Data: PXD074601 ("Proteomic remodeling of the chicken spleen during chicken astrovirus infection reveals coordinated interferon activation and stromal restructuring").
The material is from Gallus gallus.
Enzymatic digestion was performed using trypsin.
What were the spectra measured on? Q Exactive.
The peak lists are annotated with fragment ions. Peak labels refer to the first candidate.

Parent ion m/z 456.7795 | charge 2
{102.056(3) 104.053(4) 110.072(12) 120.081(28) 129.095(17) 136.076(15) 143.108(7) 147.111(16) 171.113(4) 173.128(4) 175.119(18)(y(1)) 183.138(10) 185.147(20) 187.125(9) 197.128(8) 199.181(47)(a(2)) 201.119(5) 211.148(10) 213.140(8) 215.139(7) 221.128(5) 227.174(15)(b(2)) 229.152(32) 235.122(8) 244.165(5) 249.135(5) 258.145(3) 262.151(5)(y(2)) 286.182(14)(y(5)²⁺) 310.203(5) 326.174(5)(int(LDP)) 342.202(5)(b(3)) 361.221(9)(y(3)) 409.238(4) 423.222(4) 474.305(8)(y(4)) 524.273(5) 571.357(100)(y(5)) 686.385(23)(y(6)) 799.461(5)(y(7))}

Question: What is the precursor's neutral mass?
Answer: Neutral mass: 911.544 Da; formula: (m/z − 1.00728) × 2.

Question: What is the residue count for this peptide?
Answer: Its length is 8 residues.

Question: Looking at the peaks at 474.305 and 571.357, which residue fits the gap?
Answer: gap=97.052; residue=proline (P); residue mass=97.053

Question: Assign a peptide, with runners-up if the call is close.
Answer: LLDPLVSR - high

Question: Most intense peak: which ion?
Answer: mz=571.357; ion=y(5); description=the last 5 residues (PLVSR), charge 1+

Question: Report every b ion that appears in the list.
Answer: b2 and b3.

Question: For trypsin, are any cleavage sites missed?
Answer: Zero missed sites.

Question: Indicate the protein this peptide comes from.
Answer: Trafficking protein particle complex subunit 5 (TRAPPC5, Q5F359), residues 65 to 72.